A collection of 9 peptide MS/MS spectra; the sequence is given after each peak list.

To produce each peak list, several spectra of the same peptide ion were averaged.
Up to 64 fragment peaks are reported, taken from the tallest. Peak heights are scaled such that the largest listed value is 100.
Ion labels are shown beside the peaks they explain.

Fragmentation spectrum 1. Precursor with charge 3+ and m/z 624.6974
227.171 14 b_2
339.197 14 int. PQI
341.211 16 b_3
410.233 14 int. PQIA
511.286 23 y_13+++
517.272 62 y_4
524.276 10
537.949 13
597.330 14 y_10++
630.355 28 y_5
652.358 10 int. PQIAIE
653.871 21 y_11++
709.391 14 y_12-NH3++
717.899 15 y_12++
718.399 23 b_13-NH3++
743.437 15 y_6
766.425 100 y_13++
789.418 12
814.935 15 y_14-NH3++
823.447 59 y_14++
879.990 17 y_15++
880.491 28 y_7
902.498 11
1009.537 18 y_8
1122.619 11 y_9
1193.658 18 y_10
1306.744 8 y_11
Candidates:
* ILNPQIAIEHILPC(cam)IK, probability 99%
Modified residues: carbamidomethylation on C14; Intensity explained: 92%; Cleavages seen: 12 of 15; Order not shown by the fragments: P13-K16

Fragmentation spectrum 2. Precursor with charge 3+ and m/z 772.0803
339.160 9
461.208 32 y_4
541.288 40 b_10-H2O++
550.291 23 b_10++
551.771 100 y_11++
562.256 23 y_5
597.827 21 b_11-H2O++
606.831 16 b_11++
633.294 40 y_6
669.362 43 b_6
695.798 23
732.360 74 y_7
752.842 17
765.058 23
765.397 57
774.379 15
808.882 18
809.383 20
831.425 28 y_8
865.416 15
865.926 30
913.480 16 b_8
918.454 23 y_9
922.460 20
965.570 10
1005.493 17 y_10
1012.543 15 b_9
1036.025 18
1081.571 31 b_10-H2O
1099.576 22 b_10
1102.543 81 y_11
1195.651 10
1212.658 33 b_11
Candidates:
* LFATHVPFVSLPSSVVATPGC(cam)K, probability 99%
Modified residues: carbamidomethylation on C21; Intensity explained: 70%; Cleavages seen: 12 of 21; Order not shown by the fragments: L1-V6, P7-F8, P19-K22

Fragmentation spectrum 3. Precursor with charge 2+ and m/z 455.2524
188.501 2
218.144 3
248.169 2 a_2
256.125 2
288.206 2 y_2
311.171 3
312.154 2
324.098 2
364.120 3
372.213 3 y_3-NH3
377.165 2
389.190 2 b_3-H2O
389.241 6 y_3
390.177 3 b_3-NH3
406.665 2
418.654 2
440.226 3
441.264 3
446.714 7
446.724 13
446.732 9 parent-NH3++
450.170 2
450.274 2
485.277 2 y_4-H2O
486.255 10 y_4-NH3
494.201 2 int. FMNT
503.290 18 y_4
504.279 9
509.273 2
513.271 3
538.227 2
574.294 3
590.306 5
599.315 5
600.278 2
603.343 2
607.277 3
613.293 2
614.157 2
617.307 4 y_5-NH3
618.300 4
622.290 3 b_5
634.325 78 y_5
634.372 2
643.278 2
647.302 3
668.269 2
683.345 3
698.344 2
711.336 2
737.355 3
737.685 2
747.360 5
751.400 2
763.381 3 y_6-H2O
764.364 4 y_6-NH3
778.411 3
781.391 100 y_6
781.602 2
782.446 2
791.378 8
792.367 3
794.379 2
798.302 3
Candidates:
* KFMNTLR, probability 99%
Modified residues: none; Intensity explained: 63%; Cleavages seen: 5 of 6; Protein's organism: Zea mays; Order not shown by the fragments: L6-R7

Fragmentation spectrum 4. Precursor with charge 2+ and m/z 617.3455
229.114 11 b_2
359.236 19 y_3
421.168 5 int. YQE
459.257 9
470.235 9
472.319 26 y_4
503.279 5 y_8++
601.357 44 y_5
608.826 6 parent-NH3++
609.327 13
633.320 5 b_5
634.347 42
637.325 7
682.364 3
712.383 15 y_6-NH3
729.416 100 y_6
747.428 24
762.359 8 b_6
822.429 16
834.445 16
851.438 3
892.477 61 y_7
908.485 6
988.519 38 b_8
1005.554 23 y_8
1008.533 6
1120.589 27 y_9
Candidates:
* LDLYQELLAR, probability 99%
Modified residues: none; Intensity explained: 72%; Cleavages seen: 8 of 9; Order not shown by the fragments: A9-R10

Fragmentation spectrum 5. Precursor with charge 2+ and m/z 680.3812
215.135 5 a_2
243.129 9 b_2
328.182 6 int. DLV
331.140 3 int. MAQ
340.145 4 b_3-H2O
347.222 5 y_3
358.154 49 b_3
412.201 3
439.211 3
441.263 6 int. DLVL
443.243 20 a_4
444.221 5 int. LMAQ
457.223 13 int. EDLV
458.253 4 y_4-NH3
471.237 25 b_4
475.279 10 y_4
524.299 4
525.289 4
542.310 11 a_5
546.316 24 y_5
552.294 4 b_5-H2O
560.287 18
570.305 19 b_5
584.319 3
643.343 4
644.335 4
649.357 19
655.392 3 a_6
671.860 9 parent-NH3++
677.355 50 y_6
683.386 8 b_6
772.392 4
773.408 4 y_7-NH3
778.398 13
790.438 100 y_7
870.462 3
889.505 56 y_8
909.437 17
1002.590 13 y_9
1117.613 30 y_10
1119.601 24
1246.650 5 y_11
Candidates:
* LEDLVLMAQVTK, probability 99%
Modified residues: none; Intensity explained: 80%; Cleavages seen: 9 of 11; Order not shown by the fragments: V10-K12

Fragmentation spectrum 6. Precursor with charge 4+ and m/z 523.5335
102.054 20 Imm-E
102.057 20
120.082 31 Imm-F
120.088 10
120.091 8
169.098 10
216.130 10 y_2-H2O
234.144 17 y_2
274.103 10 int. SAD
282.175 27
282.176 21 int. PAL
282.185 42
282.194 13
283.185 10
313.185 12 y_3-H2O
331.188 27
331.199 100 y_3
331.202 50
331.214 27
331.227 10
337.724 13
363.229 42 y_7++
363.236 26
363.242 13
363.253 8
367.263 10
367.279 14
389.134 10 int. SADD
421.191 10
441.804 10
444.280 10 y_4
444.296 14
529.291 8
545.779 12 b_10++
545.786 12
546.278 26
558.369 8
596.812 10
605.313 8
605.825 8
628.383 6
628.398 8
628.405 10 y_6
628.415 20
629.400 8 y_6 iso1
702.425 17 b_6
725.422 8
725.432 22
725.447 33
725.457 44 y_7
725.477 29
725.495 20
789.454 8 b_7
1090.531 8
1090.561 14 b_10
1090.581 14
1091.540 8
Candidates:
* KKANFLSADDFEPALIPSK, probability 90%
Modified residues: none; Intensity explained: 39%; Cleavages seen: 8 of 18; Order not shown by the fragments: K1-L6, A8-D10, F11-E12, A14-L15, S18-K19

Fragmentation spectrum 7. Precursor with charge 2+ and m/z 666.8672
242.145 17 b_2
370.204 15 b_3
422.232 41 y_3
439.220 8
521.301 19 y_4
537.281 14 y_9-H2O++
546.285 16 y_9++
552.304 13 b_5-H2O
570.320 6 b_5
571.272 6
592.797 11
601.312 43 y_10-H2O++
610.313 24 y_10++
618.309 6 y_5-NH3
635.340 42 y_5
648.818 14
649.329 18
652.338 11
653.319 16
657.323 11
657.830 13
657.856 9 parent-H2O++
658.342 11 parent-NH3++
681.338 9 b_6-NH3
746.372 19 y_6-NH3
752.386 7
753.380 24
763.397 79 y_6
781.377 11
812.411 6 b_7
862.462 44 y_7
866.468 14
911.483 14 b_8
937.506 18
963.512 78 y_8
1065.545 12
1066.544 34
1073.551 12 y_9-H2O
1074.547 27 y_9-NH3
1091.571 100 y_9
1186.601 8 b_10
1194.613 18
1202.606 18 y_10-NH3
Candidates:
* IQQTVQNVFQK, probability 99%
Modified residues: none; Intensity explained: 74%; Cleavages seen: 9 of 10; Order not shown by the fragments: F9-Q10

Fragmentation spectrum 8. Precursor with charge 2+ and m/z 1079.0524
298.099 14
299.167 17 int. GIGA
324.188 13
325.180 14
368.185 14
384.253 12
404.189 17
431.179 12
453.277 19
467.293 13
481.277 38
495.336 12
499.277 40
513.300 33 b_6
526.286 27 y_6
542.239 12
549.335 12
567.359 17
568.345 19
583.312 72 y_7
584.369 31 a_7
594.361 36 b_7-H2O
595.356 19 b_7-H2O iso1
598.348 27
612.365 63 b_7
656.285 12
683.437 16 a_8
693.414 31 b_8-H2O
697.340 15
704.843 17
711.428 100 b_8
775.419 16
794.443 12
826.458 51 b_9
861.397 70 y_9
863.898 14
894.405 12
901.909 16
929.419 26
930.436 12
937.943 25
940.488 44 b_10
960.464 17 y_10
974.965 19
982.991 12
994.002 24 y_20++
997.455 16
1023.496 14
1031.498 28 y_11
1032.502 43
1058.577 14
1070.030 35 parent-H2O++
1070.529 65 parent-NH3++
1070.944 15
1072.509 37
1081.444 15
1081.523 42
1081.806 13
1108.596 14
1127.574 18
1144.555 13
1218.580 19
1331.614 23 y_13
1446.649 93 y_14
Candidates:
* IGIGATVVN(deam)NWAVYDGPGPGAK, probability 98%
Modified residues: deamidation on N9; Intensity explained: 53%; Cleavages seen: 11 of 21; Order not shown by the fragments: I1-G2, I3-T6, Y14-D15, P17-K22

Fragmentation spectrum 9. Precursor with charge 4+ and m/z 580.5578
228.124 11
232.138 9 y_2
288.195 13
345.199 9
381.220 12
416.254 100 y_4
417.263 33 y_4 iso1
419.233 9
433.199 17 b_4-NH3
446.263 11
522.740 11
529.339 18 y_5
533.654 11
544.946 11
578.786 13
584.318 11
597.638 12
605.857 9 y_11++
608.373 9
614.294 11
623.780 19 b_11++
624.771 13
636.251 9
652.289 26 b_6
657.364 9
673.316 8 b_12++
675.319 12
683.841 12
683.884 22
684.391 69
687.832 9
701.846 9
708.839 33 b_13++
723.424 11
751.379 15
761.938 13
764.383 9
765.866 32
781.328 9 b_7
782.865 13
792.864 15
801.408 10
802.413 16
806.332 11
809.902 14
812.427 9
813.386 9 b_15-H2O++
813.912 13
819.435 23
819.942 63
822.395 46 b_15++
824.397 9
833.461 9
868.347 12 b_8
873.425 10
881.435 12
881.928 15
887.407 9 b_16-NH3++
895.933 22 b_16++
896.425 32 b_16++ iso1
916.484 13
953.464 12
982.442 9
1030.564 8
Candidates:
* KGTYSDESLQHVALNFILAGR, probability 99%
Modified residues: none; Intensity explained: 38%; Cleavages seen: 11 of 20; Order not shown by the fragments: K1-D6, L9-Q10, L14-N15, L18-A19, G20-R21

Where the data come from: The sample is from Zea mays. Peptides were fragmented with CID.